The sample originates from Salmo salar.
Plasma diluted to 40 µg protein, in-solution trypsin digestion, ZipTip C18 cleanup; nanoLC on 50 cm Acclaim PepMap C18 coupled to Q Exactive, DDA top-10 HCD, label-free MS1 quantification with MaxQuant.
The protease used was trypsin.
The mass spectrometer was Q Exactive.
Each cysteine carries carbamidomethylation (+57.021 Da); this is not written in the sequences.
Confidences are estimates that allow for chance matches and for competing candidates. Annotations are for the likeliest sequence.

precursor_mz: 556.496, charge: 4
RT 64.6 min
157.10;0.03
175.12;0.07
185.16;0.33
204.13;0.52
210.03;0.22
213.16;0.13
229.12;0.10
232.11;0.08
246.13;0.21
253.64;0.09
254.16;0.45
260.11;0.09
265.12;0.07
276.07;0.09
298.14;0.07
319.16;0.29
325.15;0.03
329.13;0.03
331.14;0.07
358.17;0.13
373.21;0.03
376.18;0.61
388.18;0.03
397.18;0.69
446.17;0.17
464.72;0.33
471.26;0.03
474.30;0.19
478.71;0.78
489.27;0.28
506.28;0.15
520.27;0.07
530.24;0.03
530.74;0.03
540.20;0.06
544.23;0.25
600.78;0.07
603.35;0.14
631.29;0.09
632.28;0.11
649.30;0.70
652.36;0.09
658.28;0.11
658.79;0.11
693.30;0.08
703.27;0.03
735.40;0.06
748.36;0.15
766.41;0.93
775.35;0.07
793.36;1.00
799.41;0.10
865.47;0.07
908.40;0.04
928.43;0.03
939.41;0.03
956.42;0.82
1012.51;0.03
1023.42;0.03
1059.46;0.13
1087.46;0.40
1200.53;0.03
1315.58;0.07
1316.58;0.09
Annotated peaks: y2 204.13, y3 319.16, y4 376.18, y5 489.27, y6 649.30, y6^2 325.15, y7 748.36, y8 908.40, y9 1023.42, b2 254.16, b4 520.27, b7 793.36, b7^2 397.18, b8 956.42, b8^2 478.71, b9 1087.46, b9^2 544.23, b10^2 600.78, b11 1315.58, b11^2 658.28, y4-H2O 358.17, b3-H2O 373.21, b7-H2O 775.35, b7-H2O^2 388.18, a8 928.43, a9 1059.46, LD internal 229.12, CV-CO internal 232.11, CV internal 260.11, DC internal 276.07, CLG internal 331.14, CLGN[Deamidated] internal 446.17, b11^2 isotope 658.79, b11 isotope 1316.58
Ranking:
#1 RPHETGDYMLDCVCLGN[Deamidated]GK - 0.99
Formula: C91H143N27O32S3; Bond coverage: 13 of 18; Observed mass: 2221.955 Da